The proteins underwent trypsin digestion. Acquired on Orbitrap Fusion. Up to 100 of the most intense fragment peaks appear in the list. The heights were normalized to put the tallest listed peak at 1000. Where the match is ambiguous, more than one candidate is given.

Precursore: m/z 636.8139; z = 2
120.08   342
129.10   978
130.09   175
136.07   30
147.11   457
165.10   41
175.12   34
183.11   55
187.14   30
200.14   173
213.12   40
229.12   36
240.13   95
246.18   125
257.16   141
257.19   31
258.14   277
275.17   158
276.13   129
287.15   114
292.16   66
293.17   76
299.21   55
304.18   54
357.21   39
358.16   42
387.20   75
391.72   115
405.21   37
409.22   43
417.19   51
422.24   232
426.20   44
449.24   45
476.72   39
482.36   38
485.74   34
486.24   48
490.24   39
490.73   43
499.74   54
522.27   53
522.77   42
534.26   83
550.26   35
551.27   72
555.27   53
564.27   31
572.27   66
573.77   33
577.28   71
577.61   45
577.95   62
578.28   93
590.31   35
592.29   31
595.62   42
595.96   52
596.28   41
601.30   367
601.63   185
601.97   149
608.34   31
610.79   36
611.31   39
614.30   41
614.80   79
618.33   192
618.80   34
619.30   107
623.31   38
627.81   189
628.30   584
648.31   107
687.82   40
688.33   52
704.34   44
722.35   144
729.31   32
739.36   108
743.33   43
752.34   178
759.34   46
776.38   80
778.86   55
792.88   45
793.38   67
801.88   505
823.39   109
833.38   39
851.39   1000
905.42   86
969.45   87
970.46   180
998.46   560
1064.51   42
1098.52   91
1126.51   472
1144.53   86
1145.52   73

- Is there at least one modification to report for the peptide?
  No, nothing to report.

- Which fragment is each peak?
  immonium F at 120.08 | y1-H2O at 129.10 | y1-NH3 at 130.09 | y1 at 147.11 | y2-H2O at 257.16 | y2-NH3 at 258.14 | y2 at 275.17 | int. FQ at 276.13 | b2-NH3 at 287.15 | b2 at 304.18 | int. RTE at 387.20 | y3-NH3 at 405.21 | b7-H2O++ at 417.19 | y3 at 422.24 | b7++ at 426.20 | b8-H2O++ at 490.73 | b8++ at 499.74 | b4 at 534.26 | parent-H2O++ at 627.81 | parent-NH3++ at 628.30 | b6-H2O at 704.34 | b6 at 722.35 | y6 at 739.36 | a7 at 823.39 | b7-H2O at 833.38 | b7 at 851.39 | y8 at 969.45 | a8 at 970.46 | b8 at 998.46 | a9 at 1098.52 | b9 at 1126.51

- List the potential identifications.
    FRTETSEFQK, probability 0.99

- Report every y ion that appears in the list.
  y1, y2, y3, y6 and y8.